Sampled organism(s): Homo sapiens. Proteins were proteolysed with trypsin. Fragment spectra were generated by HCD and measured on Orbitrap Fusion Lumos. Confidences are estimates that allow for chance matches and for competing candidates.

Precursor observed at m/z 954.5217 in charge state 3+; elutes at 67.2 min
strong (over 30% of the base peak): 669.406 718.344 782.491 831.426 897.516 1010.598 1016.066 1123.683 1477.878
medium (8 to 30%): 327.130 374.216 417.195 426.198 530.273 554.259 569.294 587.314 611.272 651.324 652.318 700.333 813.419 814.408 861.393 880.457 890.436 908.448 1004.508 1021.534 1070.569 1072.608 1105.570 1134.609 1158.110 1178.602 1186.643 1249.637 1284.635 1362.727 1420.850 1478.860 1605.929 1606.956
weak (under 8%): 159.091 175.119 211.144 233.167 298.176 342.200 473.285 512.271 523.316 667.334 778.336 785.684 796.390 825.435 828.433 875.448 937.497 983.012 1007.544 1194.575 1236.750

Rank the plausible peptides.
TSLDLGMIPNDVQGPSLLIDLPVVAQR [confident]

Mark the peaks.
175.119 (y1 +R), 374.216 (y3 +AQ), 473.285 (y4 +V), 669.406 (y6 +PV), 782.491 (y7 +L), 897.516 (y8 +D), 1010.598 (y9 +I), 1123.683 (y10 +L), 1236.750 (y11 +L), 1420.850 (y13 +PS), 1477.878 (y14 +G), 1605.929 (y15 +Q), 1016.066 (y19++), 1072.608 (y20++ +I), 417.195 (b4), 530.273 (b5 +L), 718.344 (b7 +GM), 831.426 (b8 +I), 1007.544 (y19-NH3++), 1158.110 (y22-NH3++), 512.271 (b5-H2O), 569.294 (b6-H2O), 700.333 (b7-H2O), 813.419 (b8-H2O), 211.144 (internal IP), 298.176 (internal PSL), 327.130 (internal PND), 342.200 (internal LDL), 426.198 (internal PNDV), 554.259 (internal PNDVQ)

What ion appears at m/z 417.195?
The annotation at m/z 417.195 is b4, which stands for the first 4 residues (TSLD), charge 1+.